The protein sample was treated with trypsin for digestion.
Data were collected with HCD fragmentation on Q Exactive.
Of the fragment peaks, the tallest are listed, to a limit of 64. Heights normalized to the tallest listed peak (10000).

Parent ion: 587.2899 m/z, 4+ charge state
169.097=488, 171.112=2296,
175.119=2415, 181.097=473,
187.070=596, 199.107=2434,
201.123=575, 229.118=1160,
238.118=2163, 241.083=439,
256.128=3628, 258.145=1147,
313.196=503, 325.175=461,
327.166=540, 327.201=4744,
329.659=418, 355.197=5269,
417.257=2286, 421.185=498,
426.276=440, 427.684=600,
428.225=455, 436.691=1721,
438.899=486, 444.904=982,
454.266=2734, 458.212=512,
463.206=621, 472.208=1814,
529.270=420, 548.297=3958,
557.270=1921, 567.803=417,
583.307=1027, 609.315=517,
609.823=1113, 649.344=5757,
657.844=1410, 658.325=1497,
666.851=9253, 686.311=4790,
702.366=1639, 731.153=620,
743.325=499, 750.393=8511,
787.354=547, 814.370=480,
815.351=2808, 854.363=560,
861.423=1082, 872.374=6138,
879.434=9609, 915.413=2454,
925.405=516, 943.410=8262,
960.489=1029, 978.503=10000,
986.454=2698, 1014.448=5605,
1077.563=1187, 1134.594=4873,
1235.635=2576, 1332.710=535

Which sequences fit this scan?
{"GVRDEEEGAAPTGVVETTMK[+114.0429]R": "99%"}

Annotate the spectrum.
169.097: internal-AP | 171.112: internal-PT-CO | 175.119: y1+ | 181.097: internal-PT-H2O | 187.070: internal-EG | 199.107: internal-PT | 201.123: internal-VE-CO | 229.118: internal-VE | 238.118: internal-PTG-H2O | 256.128: internal-PTG | 258.145: internal-TGV | 313.196: b3+ | 325.175: y4++ | 327.166: internal-APTG | 355.197: internal-PTGV | 417.257: y2+ | 427.684: b8-H2O++ | 428.225: b4+ | 436.691: b8++ | 444.904: y11+++ | 454.266: internal-PTGVV | 463.206: b9-H2O++ | 472.208: b9++ | 529.270: a5+ | 548.297: y3+ | 557.270: b5+ | 567.803: y9++ | 583.307: internal-PTGVVE | 609.315: y10-H2O++ | 649.344: y4+ | 657.844: y11-H2O++ | 666.851: y11++ | 686.311: b6+ | 702.366: y12++ | 750.393: y5+ | 787.354: a7+ | 815.351: b7+ | 854.363: b8-H2O+ | 861.423: y6-H2O+ | 872.374: b8+ | 879.434: y6+ | 915.413: a9+ | 925.405: b9-H2O+ | 943.410: b9+ | 960.489: y7-H2O+ | 978.503: y7+ | 986.454: a10+ | 1014.448: b10+ | 1077.563: y8+ | 1134.594: y9+ | 1235.635: y10+